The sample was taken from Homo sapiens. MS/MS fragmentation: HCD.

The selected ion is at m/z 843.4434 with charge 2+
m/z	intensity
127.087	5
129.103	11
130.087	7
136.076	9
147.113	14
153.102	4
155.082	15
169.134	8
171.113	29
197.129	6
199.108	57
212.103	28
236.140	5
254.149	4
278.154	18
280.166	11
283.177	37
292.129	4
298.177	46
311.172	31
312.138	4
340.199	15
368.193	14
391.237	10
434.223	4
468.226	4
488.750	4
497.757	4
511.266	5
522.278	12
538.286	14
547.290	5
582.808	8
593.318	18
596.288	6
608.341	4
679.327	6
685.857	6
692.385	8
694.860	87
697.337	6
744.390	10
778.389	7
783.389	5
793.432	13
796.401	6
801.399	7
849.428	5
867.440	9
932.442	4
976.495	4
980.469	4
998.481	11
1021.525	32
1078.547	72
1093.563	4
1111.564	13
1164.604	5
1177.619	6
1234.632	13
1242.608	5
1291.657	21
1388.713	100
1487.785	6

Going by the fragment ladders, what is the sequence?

The 2+ precursor at m/z 843.4434 corresponds to a neutral mass of 1684.872 Da.

y series, reading in from the C-terminus, initial value water plus a proton (19.018):
y1 147.113: +128.095 = K
y2 278.154: +131.041 = M
y3 391.237: +113.083 = L/I
y4 522.278: +131.041 = M
y5 593.318: +71.040 = A
y6 692.385: +99.067 = V
y7 793.432: +101.047 = T
y9 1021.525: +228.093 = a mass that would fit D + L/I, or E + V, or M + P, or N + N
y10 1078.547: +57.022 = G
y11 1177.619: +99.072 = V
y12 1234.632: +57.013 = G
y13 1291.657: +57.025 = G
y14 1388.713: +97.056 = P
y15 1487.785: +99.072 = V
Mass difference, last y ion to MH+: 198.09 = a mass that would fit P + T

b series | from N-terminus | start H+ (1.007):
b2 199.108: +198.101 = a mass that would fit P + T
b3 298.177: +99.069 = V
b ion 608.341: +310.164 = residues not identified by this step
b ion 1093.563: +485.222 = residues not identified by this step
b ion 1164.604: +71.041 = A

Sequence with mass gaps: <198.101>VPGGVG<228.093>TVAMLMK. Read L as L or I.

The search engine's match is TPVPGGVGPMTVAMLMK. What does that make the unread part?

- TP: calculated 198.100, observed 198.101
- PM: calculated 228.093, observed 228.093
Whole peptide: calculated 1684.871 Da, measured 1684.872.

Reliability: confident
Peaks accounted for: {"1388.713": "y14", "694.860": "y14(2+)", "1078.547": "y10", "199.108": "b2", "298.177": "b3", "1021.525": "y9", "311.172": "int. VPGG", "171.113": "a2", "212.103": "int. PGG", "1291.657": "y13", "278.154": "y2", "593.318": "y5", "155.082": "int. PG", "147.113": "y1", "368.193": "int. PGGVG", "1234.632": "y12", "793.432": "y7", "522.278": "y4", "280.166": "b3-H2O", "129.103": "y1-H2O", "391.237": "y3", "744.390": "y15(2+)", "169.134": "int. PV-CO", "692.385": "y6", "130.087": "y1-NH3", "197.129": "int. PV", "1177.619": "y11", "685.857": "y14-H2O(2+)", "1487.785": "y15", "127.087": "int. PG-CO", "511.266": "y9(2+)", "1164.604": "b13", "976.495": "b11-H2O", "608.341": "b7", "1093.563": "b12", "254.149": "int. VPG"}